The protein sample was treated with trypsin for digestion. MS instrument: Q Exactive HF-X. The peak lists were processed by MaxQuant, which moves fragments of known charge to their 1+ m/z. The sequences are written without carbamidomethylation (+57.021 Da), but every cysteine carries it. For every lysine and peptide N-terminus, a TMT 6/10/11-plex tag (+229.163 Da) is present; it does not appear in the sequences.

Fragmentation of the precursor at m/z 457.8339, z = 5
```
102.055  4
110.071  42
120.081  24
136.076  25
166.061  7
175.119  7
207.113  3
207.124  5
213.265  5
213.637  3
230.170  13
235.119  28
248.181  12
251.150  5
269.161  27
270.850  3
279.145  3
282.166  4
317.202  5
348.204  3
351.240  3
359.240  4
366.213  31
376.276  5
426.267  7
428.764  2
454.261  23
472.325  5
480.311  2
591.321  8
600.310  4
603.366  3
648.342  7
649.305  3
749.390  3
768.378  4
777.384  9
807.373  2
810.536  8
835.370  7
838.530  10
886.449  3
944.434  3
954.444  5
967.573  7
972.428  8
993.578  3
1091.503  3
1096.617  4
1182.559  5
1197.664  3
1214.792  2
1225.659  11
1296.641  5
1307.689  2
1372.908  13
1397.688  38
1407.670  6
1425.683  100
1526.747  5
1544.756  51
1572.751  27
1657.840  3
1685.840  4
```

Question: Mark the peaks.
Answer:
mz,ion
102.055,immonium E
110.071,immonium H
120.081,immonium F
136.076,immonium Y
207.124,int. PH-CO
230.170,whole tag
235.119,int. PH
251.150,y2-H2O
269.161,y2
317.202,b1
348.204,y3-H2O
366.213,y3
426.267,a2
454.261,b2
591.321,b3
600.310,y5
648.342,b4
749.390,a5
777.384,b5
1182.559,b8-NH3
1296.641,b9
1397.688,a10
1407.670,b10-H2O
1425.683,b10
1544.756,a11
1572.751,b11
1657.840,a12
1685.840,b12

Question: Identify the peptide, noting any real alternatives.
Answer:
* SHHGEHERPEFIAYPHL 99%